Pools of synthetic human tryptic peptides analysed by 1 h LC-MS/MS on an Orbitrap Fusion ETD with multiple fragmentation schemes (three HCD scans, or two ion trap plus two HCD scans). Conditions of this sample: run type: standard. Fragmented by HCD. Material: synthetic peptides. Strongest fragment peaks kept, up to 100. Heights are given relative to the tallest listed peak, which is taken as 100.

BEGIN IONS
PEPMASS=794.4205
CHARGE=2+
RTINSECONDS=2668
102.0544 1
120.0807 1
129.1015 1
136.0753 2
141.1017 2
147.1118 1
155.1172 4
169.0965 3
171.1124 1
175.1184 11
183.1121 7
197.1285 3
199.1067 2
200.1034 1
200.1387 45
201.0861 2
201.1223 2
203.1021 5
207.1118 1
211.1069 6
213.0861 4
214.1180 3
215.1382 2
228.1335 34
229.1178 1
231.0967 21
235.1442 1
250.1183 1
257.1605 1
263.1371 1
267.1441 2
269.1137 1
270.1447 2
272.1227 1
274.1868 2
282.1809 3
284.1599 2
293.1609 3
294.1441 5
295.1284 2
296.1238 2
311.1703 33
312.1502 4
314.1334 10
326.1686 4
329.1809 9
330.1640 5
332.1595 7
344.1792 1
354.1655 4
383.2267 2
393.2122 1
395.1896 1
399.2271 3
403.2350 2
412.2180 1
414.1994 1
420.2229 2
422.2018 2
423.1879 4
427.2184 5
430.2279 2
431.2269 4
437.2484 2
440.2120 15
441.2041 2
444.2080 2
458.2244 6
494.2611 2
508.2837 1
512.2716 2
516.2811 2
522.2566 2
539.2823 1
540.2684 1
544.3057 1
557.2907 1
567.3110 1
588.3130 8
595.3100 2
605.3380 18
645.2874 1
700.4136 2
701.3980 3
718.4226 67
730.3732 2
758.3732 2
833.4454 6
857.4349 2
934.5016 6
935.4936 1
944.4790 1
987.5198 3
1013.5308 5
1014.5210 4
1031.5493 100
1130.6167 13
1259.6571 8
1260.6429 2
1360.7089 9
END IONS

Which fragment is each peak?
{"175.1184": "y1+ +R", "274.1868": "y2+ +V", "437.2484": "y3+ +Y", "508.2837": "y4+ +A", "605.3380": "y5+ +P", "718.4226": "y6+ +L", "833.4454": "y7+ +D", "934.5016": "y8+ +T", "1031.5493": "y9+ +P", "516.2811": "y9++", "1130.6167": "y10+ +V", "1259.6571": "y11+ +E", "1360.7089": "y12+ +T", "228.1335": "b2+ +NL", "329.1809": "b3+ +T", "458.2244": "b4+ +E", "557.2907": "b5+ +V", "257.1605": "y2-NH3+", "420.2229": "y3-NH3+", "588.3130": "y5-NH3+", "701.3980": "y6-NH3+", "1013.5308": "y9-H2O+", "1014.5210": "y9-NH3+", "211.1069": "b2-NH3+", "311.1703": "b3-H2O+", "440.2120": "b4-H2O+", "539.2823": "b5-H2O+", "540.2684": "b5-NH3+", "200.1387": "a2+", "430.2279": "a4+", "141.1017": "int(PA-CO)", "169.0965": "int(PA)", "171.1124": "int(PT-CO)", "197.1285": "int(VP)", "199.1067": "int(PT)", "201.1223": "int(EV-CO)", "203.1021": "int(TE-CO)", "213.0861": "int(TE-H2O)", "215.1382": "int(LT)", "229.1178": "int(EV)", "231.0967": "int(TE)", "235.1442": "int(YV-CO)", "263.1371": "int(YV)", "282.1809": "int(LPA)", "296.1238": "int(PTD-H2O)", "314.1334": "int(PTD)", "326.1686": "int(EVP)", "330.1640": "int(TEV)", "332.1595": "int(PAY)", "344.1792": "int(LTE)", "427.2184": "int(TEVP)", "431.2269": "int(PAYV)", "595.3100": "int(PTDLPA)", "102.0544": "E immonium", "136.0753": "Y immonium"}

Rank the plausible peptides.
NLTEVPTDLPAYVR, probability 99%

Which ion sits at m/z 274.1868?
What appears at m/z 274.1868 is y2+, namely the last 2 residues (VR), charge 1+.

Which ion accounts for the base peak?
Ion y9+ is the peak at m/z 1031.5493: the last 9 residues (PTDLPAYVR), charge 1+.